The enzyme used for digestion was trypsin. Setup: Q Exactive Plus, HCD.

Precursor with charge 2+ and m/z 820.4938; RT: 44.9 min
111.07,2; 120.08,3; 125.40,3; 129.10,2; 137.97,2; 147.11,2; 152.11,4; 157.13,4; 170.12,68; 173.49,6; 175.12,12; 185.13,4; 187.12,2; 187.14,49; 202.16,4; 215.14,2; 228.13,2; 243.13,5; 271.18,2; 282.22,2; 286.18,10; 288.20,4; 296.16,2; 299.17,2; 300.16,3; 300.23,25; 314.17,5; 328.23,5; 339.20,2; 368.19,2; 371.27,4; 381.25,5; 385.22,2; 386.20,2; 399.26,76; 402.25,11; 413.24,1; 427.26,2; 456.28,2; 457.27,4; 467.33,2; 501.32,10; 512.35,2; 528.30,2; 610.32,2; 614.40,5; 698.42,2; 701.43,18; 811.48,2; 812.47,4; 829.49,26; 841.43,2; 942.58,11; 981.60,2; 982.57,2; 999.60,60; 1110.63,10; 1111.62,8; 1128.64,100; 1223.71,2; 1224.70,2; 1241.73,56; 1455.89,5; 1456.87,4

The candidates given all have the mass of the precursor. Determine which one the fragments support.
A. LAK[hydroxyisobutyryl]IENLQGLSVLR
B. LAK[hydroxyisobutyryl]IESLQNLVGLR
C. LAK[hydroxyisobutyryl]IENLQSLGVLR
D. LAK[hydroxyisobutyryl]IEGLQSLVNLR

Best fit: D

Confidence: 90%
Peak annotations: 1128.64 y10, 399.26 b3, 999.60 y9, 1241.73 y11, 829.49 y7, 701.43 y6, 175.12 y1, 402.25 y3, 942.58 y8, 501.32 y4, 1110.63 y10-18, 286.18 internal-AK[hydroxyisobutyryl], 1111.62 y10-17, 381.25 b3-18, 243.13 internal-IE, 614.40 y5, 185.13 b2, 157.13 a2, 288.20 y2, 371.27 a3, 457.27 internal-K[hydroxyisobutyryl]IE, 300.16 internal-IEG, 385.22 y3-17, 1223.71 y11-18, 1224.70 y11-17, 271.18 y2-17, 982.57 y9-17, 512.35 b4, 215.14 internal-IE-28, 528.30 internal-AK[hydroxyisobutyryl]IE, 228.13 internal-NL, 299.17 internal-GLQ, 386.20 internal-GLQS, 413.24 internal-IEGL